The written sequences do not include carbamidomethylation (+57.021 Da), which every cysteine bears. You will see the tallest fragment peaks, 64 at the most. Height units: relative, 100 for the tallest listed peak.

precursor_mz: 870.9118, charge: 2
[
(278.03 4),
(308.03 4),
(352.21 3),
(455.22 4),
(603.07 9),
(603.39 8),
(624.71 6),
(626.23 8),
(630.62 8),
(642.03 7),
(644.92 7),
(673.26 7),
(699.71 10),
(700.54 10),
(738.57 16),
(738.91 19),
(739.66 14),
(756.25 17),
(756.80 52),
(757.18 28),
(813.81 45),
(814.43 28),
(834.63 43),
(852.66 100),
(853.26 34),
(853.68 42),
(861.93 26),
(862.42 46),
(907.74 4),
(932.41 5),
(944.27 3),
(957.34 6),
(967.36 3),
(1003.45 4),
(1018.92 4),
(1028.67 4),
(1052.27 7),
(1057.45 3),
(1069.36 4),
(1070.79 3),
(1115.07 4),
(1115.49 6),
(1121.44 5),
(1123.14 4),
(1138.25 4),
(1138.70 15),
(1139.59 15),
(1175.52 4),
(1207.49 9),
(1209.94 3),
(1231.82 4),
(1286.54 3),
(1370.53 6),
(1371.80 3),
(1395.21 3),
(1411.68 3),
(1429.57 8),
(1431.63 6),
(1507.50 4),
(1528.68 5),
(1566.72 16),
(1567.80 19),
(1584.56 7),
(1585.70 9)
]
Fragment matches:
mz,ion
626.23,y6
1138.70,y12
603.07,b5
834.63,b8
1028.67,b10
1115.49,b11
1429.57,b15
1566.72,b16
352.21,y3-NH3
1121.44,y12-NH3
1567.80,y16-NH3
673.26,b6-NH3
1411.68,b15-H2O
861.93,parent-H2O^2
Proposed peptides:
1. RGPYESGSGHSSGLGHR (99%)
Modifications: none | Molecular formula: C71H109N27O25 | Calculated mass: 1739.8088 Da | Intensity explained: 21% | Bonds covered: 6 of 16 | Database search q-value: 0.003 | Protein match: Hornerin (HRNR, Q86YZ3) | Species: Homo sapiens | Order not fixed by the main ion series: R1-E5, S6-S8, G9-H10, S12-G15

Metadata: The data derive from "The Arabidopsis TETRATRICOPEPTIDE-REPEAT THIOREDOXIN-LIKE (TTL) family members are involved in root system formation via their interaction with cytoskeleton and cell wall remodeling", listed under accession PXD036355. The analysed material came from Arabidopsis thaliana. Conditions of this sample: material: seedlings (2-week-old); extract: anti-GFP immunoprecipitate. Digestion was done with trypsin. Instrument for these spectra: Orbitrap Fusion. Fragment masses are of low resolution, good to about 0.5 m/z.